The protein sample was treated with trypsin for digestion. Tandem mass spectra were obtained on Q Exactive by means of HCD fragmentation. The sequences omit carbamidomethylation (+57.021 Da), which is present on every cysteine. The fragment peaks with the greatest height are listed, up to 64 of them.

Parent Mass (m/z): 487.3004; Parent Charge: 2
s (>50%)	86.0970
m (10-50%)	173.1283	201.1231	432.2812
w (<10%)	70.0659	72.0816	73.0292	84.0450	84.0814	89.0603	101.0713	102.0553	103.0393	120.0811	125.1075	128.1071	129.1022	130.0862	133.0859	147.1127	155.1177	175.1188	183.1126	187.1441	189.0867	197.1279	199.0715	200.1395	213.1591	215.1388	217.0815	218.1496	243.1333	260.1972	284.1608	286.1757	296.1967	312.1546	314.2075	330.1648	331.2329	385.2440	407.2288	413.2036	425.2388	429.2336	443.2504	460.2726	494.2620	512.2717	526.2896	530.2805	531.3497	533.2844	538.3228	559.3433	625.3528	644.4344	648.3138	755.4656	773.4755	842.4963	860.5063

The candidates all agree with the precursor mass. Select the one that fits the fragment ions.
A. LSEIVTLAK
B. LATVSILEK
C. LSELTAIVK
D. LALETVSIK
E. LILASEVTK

Choose A, LSEIVTLAK.

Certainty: 0.99
Peak labels:
ion	m/z
y1	147.1127
y2	218.1496
y3	331.2329
y4	432.2812
y5	531.3497
y6	644.4344
y7	773.4755
y8	860.5063
b2	201.1231
b3	330.1648
b4	443.2504
y1-H2O	129.1022
y1-NH3	130.0862
y2-H2O	200.1395
y3-NH3	314.2075
y7-H2O	755.4656
y8-H2O	842.4963
b2-H2O	183.1126
b3-H2O	312.1546
b4-H2O	425.2388
b6-H2O	625.3528
a2	173.1283
int. TL-CO	187.1441
int. SE-CO	189.0867
int. TL-H2O	197.1279
int. SE-H2O	199.0715
int. IV	213.1591
int. TL	215.1388
int. SE	217.0815
int. EI	243.1333
int. TLA	286.1757
int. VTLA	385.2440
int. SEIV	429.2336
V immonium	72.0816
E-H2O immonium	84.0450
K-NH3 immonium	84.0814
L/I immonium	86.0970
E immonium	102.0553